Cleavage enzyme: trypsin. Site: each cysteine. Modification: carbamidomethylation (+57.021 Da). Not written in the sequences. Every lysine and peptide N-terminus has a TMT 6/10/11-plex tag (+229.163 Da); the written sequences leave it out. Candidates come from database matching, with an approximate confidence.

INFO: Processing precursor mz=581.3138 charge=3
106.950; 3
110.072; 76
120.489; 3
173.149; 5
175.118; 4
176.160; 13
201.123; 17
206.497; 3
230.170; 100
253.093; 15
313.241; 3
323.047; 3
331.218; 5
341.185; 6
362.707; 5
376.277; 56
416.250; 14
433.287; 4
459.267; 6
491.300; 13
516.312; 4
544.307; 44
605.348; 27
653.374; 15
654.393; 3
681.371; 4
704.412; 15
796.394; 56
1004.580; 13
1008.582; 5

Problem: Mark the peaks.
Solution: [(110.07, "H immonium"), (230.17, "tag ion"), (253.09, "internal-HD"), (341.19, "b3^2"), (376.28, "y1"), (416.25, "b1"), (491.30, "y2"), (516.31, "a2"), (544.31, "b2"), (605.35, "y3"), (653.37, "a3"), (681.37, "b3"), (704.41, "y4"), (796.39, "b4")]

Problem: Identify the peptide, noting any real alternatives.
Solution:
1) WQHDLEVNDK (near certain, 99%)